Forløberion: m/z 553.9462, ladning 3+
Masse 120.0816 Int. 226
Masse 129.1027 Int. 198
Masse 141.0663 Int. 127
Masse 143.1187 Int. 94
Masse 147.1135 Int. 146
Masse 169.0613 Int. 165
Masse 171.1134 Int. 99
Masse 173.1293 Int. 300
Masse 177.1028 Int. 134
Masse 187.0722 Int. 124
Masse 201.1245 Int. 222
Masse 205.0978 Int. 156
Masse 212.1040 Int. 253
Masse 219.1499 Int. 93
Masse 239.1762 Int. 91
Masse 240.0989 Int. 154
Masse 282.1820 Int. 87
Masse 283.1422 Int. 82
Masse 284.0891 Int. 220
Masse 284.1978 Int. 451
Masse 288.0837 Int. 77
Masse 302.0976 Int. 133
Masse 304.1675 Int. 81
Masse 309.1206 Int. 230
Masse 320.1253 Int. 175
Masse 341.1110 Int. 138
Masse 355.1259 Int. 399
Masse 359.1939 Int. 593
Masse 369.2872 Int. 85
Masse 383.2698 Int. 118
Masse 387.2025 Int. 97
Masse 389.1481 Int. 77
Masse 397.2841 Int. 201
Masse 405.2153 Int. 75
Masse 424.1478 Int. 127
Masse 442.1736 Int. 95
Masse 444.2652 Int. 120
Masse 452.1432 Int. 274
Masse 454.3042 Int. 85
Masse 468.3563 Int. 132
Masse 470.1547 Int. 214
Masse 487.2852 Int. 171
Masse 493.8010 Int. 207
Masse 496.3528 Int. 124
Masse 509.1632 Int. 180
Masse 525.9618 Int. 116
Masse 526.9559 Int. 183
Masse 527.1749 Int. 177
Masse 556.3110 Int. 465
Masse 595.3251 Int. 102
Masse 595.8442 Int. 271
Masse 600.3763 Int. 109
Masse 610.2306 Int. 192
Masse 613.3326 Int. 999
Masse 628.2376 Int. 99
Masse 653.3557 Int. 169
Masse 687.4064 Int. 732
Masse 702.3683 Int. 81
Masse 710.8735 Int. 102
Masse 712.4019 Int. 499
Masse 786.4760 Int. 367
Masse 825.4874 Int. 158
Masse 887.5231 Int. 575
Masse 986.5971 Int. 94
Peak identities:
120.0816  immonium F
129.1027  y1-H2O
141.0663  a2
147.1135  y1
169.0613  b2
173.1293  internal VT-CO
177.1028  internal GF-CO
187.0722  internal AD
201.1245  internal VT
205.0978  internal GF
212.1040  a3
240.0989  b3
288.0837  internal DDG
302.0976  internal ADD
304.1675  internal GFV
320.1253  internal DGF
355.1259  b4
359.1939  y3
405.2153  internal GFVT
444.2652  y8^2
452.1432  b5-H2O
470.1547  b5
487.2852  y4
493.8010  y9^2
509.1632  b6-H2O
527.1749  b6
595.8442  y11^2
600.3763  y5
653.3557  y12^2
687.4064  y6
710.8735  y13^2
786.4760  y7
887.5231  y8
986.5971  y9
Peptide matches:
1. [-17.0265]-QGADDGFVTVSLKPDK (confidence 99%)
Precursor mass error: +1.0 ppm
From protein: TBC1 domain family member 9 (TBC1D9, Q6ZT07)
Position in protein: 976-991
Residues whose order the peaks leave open: Q1-G2, P14-D15

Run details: Sample from Homo sapiens. The proteins had been digested by trypsin. The technique used to fragment the peptides was HCD.